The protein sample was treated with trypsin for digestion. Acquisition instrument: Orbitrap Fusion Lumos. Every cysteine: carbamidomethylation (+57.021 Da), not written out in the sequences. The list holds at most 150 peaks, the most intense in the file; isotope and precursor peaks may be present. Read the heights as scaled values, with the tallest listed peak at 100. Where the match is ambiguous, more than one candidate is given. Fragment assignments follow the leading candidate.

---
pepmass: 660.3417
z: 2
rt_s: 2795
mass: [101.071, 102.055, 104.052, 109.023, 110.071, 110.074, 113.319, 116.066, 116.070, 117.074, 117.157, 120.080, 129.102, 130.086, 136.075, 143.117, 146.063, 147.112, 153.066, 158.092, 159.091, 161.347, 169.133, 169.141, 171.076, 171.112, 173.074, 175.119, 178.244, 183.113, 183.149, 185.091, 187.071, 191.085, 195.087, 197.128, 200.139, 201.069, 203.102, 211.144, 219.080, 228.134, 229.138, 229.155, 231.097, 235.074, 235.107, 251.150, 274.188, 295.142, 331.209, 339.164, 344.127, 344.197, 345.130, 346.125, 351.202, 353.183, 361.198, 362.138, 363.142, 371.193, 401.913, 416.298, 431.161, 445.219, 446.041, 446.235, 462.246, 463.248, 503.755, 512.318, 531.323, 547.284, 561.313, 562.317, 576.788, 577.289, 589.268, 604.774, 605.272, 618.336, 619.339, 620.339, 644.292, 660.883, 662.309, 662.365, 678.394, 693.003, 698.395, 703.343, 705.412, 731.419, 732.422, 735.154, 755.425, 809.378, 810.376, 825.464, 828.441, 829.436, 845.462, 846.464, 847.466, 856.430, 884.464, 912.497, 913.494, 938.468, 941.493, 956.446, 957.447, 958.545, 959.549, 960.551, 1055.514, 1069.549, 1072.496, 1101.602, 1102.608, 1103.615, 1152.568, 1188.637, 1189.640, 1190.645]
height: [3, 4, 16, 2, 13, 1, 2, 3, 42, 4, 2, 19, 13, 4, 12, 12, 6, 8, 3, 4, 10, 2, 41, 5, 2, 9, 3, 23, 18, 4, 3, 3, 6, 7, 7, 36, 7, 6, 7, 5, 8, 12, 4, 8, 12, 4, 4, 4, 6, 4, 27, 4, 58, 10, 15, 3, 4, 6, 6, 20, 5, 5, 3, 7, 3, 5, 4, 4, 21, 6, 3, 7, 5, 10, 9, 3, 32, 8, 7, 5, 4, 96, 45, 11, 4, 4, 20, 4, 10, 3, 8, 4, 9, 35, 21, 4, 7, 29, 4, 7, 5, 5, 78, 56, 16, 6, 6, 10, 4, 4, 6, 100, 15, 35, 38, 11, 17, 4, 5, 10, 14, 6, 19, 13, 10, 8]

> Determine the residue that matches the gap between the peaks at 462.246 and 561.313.
A gap of 99.067 fits valine (V), residue mass 99.068.

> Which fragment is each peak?
175.12 is y1 +R; 361.20 is y2 +W; 462.25 is y3 +T; 561.31 is y4 +V; 618.34 is y5 +G; 731.42 is y6 +I; 845.46 is y7 +N; 958.55 is y8 +L; 1101.60 is y9 +E[+14.0157]; 1188.64 is y10 +S; 219.08 is b2 +MS; 362.14 is b3 +E[+14.0157]; 589.27 is b5 +LN; 158.09 is y1-17; 445.22 is y3-17; 828.44 is y7-17; 201.07 is b2-18; 344.13 is b3-18; 191.09 is a2; 353.18 is internal-E[+14.0157]LN-18; 371.19 is internal-E[+14.0157]LN; 104.05 is immonium M; 159.09 is immonium W; 345.13 is b3-18 iso1; 363.14 is b3 iso1; 463.25 is y3 iso1; 562.32 is y4 iso1; 619.34 is y5 iso1; 620.34 is y5 iso2; 732.42 is y6 iso1; 846.46 is y7 iso1; 847.47 is y7 iso2; 959.55 is y8 iso1; 960.55 is y8 iso2; 1102.61 is y9 iso1; 1103.62 is y9 iso2; 1189.64 is y10 iso1; 1190.65 is y10 iso2

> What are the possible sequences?
MSE[+14.0157]LNIGVTWR
How sure: probable, 90%

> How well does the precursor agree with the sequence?
The m/z should be 660.3425 in theory, so the error is -1.1 ppm.

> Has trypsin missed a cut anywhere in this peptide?
Missed sites: 0.